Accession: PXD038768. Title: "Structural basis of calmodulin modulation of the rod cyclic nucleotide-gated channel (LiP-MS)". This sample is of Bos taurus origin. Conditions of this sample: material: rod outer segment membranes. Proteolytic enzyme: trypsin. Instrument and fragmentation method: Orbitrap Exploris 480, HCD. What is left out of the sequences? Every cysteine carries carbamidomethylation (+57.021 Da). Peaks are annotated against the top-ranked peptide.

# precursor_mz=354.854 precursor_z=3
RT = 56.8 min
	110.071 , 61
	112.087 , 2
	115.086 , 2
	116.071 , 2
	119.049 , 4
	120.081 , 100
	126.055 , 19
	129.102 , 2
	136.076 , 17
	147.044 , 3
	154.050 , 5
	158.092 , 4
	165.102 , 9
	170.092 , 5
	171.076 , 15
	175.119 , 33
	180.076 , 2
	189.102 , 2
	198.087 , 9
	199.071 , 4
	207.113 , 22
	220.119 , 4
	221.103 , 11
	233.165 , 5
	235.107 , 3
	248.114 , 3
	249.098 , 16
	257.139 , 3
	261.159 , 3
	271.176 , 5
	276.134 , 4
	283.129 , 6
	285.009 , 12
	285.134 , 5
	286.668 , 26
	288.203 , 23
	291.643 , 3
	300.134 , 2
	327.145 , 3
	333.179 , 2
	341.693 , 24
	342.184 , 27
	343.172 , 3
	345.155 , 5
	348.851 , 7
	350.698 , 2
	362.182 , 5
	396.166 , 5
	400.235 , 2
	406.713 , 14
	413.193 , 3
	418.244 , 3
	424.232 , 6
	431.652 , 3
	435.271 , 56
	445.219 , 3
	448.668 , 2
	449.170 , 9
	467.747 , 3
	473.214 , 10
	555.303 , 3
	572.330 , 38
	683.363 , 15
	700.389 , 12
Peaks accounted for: 175.119 [y1 +R], 288.203 [y2 +L], 435.271 [y3 +F], 572.330 [y4 +H], 286.668 [y4(2+)], 700.389 [y5 +Q], 350.698 [y5(2+)], 424.232 [y6(2+) +F], 467.747 [y7(2+) +S], 158.092 [y1-NH3], 271.176 [y2-NH3], 418.244 [y3-NH3], 555.303 [y4-NH3], 683.363 [y5-NH3], 342.184 [y5-NH3(2+)], 198.087 [b2-H2O], 199.071 [b2-NH3], 345.155 [b3-H2O], 473.214 [b4-H2O], 348.851 [parent-H2O(3+)], 207.113 [internal SF-CO], 233.165 [internal FL-CO], 235.107 [internal SF], 257.139 [internal HF-CO], 261.159 [internal FL], 276.134 [internal FQ], 285.134 [internal HF], 413.193 [internal FQH], 110.071 [immonium H], 112.087 [immonium R-NH3], 120.081 [immonium F]
Shortlist: {"QSFQHFLR": "99%"}
PTMs: none
Molecular formula: C49H71N15O12
Cleavages seen: 7 of 7
From protein: Regulator of G-protein signaling 9 (RGS9, O46469)
Residues: 311-318